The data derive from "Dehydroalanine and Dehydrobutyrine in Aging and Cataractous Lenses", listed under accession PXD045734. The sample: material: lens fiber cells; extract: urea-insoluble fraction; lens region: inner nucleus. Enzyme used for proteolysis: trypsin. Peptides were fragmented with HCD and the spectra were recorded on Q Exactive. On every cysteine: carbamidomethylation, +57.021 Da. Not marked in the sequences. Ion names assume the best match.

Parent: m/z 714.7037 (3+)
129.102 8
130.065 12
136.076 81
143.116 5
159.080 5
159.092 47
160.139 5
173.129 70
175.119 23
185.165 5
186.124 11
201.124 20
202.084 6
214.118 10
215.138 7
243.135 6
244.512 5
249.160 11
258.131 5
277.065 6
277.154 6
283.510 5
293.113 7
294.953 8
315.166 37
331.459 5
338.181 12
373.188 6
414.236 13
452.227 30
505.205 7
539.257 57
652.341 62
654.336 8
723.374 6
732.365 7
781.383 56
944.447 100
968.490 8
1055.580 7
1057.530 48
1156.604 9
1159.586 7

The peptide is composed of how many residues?
18 residues long.

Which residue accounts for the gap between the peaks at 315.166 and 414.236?
A gap of 99.070 fits valine (V), residue mass 99.068.

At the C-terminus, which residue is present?
It is arginine (R).

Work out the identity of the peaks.
175.119 [y1]; 338.181 [y2]; 452.227 [y3]; 539.257 [y4]; 652.341 [y5]; 781.383 [y6]; 944.447 [y7]; 1057.530 [y8]; 1156.604 [y9]; 201.124 [b2]; 315.166 [b3]; 414.236 [b4]; 968.490 [b9-H2O]; 173.129 [a2]; 186.124 [internal NV-CO]; 202.084 [internal SN]; 214.118 [internal NV]; 215.138 [internal LE-CO]; 243.135 [internal LE]; 249.160 [internal LY-CO]; 277.154 [internal LY]; 293.113 [internal YE]; 373.188 [internal SWV]; 136.076 [imm. Y]; 159.092 [imm. W]

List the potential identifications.
1. SLNVLEGSWVLYELSNYR (0.99)

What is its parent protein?
Gamma-crystallin D (CRYGD, P07320), residues 123 to 140.

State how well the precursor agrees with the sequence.
Error in ppm: +4.6 (calculated m/z 714.7004).

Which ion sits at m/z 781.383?
The signal at m/z 781.383 is annotated y6: the last 6 residues (ELSNYR), charge 1+.

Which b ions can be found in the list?
b2, b3 and b4.